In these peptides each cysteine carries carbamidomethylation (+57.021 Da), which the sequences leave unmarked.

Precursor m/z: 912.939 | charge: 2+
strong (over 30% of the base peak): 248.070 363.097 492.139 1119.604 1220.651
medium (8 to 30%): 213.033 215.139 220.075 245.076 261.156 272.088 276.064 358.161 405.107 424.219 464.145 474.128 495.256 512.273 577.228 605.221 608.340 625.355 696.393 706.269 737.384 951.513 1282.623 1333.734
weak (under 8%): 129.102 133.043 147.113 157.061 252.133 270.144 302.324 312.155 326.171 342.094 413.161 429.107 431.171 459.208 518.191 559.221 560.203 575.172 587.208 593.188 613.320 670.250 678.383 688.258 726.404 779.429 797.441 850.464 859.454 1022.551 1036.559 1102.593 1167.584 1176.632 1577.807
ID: SCDEITPATIELAYNK - 0.99
Elemental formula: C78H125N19O29S | Bond coverage: 14 of 15 | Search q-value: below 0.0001
Explained peaks:
129.102: y1-H2O
133.043: immonium C(cam)
147.113: y1
215.139: int(IT)
220.075: a2
245.076: int(DE)
248.070: b2
252.133: int(TPA-H2O)
261.156: y2
270.144: int(TPA)
276.064: int(CD)
358.161: int(DEI)
363.097: b3
405.107: int(CDE)
424.219: y3
459.208: int(DEIT)
464.145: a4
474.128: b4-H2O
492.139: b4
495.256: y4
512.273: int(PATIE)
518.191: int(CDEI)
577.228: a5
587.208: b5-H2O
605.221: b5
608.340: y5
625.355: int(PATIEL)
688.258: b6-H2O
706.269: b6
737.384: y6
850.464: y7
951.513: y8
1022.551: y9
1119.604: y10
1220.651: y11
1333.734: y12
1577.807: y14

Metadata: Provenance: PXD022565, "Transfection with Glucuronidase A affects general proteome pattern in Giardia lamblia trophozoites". organism=Giardia duodenalis assemblage B. Proteolytic enzyme: trypsin. Which instrument and fragmentation? Q Exactive HF and HCD.